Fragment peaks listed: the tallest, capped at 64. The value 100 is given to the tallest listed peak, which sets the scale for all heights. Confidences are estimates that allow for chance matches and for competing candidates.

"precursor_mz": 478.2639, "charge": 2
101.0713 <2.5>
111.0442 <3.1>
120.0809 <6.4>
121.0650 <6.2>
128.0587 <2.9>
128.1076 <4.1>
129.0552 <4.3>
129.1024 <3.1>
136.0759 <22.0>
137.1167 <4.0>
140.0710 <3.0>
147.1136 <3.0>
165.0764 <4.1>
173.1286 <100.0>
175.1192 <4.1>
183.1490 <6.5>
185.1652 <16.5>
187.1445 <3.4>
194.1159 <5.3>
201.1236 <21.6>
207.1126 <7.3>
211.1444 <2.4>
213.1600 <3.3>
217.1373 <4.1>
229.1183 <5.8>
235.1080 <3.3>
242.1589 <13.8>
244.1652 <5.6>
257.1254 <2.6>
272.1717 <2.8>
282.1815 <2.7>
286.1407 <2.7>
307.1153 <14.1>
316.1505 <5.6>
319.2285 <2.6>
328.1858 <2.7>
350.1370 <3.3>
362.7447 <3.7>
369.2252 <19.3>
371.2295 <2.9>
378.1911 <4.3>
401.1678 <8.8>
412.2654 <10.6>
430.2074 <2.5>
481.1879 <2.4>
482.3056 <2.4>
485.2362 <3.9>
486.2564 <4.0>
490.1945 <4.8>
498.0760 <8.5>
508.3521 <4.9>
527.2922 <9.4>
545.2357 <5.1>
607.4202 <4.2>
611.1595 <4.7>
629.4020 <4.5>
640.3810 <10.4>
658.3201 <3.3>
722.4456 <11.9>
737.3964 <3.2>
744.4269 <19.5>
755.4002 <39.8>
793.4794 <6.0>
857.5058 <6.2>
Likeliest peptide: SLDLDGLSK[Label:13C(6)15N(2)] (confidence 99%)
Modifications: a heavy SILAC label on K9
Molecular formula: C34[13C]6H70N8[15N]2O16
Calculated mass: 954.5113 Da
Share of listed intensity explained: 45%
Bond coverage: 5 of 8
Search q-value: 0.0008
Organism: Homo sapiens
Observed mass: 954.513 Da
Order not fixed by the main ion series: S1-L2, G6-L7, S8-K9
Peaks accounted for: 137.1167 y_1-H2O+, 173.1286 a_2+, 201.1236 b_2+, 229.1183 internal LD, 242.1589 y_2+, 286.1407 internal LDG, 316.1505 b_3+, 401.1678 internal DLDG, 412.2654 y_4+, 527.2922 y_5+, 640.3810 y_6+, 737.3964 y_7-H2O+, 755.4002 y_7+

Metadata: The analysed material came from Homo sapiens. Recorded for this sample: strain: HAP1; material: cells; dose: 5 µM; time: 4 hours; extract: diGly (ubiquitin remnant) peptide enrichment. Proteins were proteolysed with trypsin. Fragmentation was carried out by HCD, with Q Exactive Plus as the instrument.